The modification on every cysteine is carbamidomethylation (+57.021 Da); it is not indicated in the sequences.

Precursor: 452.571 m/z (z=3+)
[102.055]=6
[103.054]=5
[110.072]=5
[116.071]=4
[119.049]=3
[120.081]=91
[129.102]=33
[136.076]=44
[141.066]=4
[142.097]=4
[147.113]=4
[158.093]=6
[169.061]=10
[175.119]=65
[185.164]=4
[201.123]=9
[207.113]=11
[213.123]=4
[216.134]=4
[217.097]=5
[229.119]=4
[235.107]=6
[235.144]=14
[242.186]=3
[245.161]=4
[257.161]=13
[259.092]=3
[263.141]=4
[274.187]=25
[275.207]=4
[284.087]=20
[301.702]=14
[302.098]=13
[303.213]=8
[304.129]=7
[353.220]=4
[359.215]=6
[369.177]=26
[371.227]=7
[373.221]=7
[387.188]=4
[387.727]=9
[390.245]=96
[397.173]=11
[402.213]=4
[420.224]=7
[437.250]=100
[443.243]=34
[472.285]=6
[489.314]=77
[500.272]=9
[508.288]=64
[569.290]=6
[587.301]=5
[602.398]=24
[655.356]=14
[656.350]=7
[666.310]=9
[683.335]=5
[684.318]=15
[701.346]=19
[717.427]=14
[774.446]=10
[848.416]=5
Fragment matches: 175.12: y1; 274.19: y2; 437.25: y3; 508.29: y4; 655.36: y5; 242.19: b2; 371.23: b3; 500.27: b4; 587.30: b5; 701.35: b6; 848.42: b7; 158.09: y1-NH3; 257.16: y2-NH3; 420.22: y3-NH3; 353.22: b3-H2O; 569.29: b5-H2O; 683.34: b6-H2O; 684.32: b6-NH3; 207.11: internal AY-CO; 235.11: internal AY; 235.14: internal YV-CO; 259.09: internal EE; 263.14: internal YV; 102.06: E immonium; 120.08: F immonium; 136.08: Y immonium
Best hit: KIEESNFAYVR
Est. probability: 99%
Lower-ranked matches: none
Mods: none
Monoisotopic mass: 1354.6881 Da
Intensity explained: 52%
Bonds covered: 9 of 10
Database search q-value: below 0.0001
Residues whose order the peaks leave open: K1-I2

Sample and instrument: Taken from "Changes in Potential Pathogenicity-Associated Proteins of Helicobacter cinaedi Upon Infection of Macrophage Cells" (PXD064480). This one is from Helicobacter cinaedi CCUG 18818 = ATCC BAA-847. Sample conditions: strain: ATCC BAA-847. Protease for the digest: trypsin. Acquired on Q Exactive HF.